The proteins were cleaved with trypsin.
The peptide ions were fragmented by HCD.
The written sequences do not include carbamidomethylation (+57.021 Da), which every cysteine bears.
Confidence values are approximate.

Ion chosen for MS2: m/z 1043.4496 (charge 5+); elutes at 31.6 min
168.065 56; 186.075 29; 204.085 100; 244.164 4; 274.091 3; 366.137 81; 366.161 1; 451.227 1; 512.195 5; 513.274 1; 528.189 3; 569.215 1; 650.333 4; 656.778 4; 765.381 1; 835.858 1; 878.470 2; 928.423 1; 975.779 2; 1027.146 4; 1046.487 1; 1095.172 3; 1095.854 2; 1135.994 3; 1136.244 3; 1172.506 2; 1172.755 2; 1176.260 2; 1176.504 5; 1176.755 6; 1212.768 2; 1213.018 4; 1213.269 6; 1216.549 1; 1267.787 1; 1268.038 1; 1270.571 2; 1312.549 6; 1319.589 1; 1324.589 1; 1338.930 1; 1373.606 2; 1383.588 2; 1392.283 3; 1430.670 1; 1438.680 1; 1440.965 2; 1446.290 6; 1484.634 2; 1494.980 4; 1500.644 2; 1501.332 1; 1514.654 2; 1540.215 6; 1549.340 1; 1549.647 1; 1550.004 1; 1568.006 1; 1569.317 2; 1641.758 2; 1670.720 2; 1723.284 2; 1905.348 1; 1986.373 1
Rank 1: AEIHGGSLIN[+2336.8511]LTWTAPGDDYDHGTAHK - probable
PTMs: an N-glycan of composition HexNAc6Hex6Fuc1 on N10
Molecular formula: C216H334N42O106
Calculated mass: 5212.2036 Da
Precursor error: +1.5 ppm
Intensity explained: 77%
Backbone bonds with an ion: 10 of 26
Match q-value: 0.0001
Order not shown by the fragments: A1-H4, G5-L8, N10-T12, P16-D19, Y20-D21, G23-K27
Annotated peaks: 513.274 -> y5+ | 650.333 -> y6+ | 928.423 -> y8+ | 1312.549 -> y12+ | 656.778 -> y12++ | 1383.588 -> y13+ | 1484.634 -> y14+ | 1670.720 -> y15+ | 835.858 -> y15++ | 451.227 -> b4+ | 765.381 -> b8+ | 878.470 -> b9+ | 168.065 -> ox HexNAc-2H2O | 186.075 -> ox HexNAc-H2O | 204.085 -> ox HexNAc | 366.137 -> ox HexHexNAc | 512.195 -> ox HexHexNAcFuc | 528.189 -> ox Hex2HexNAc | 1027.146 -> Y1+++ | 1438.680 -> Y0++ | 1540.215 -> Y1++ | 1641.758 -> Y2++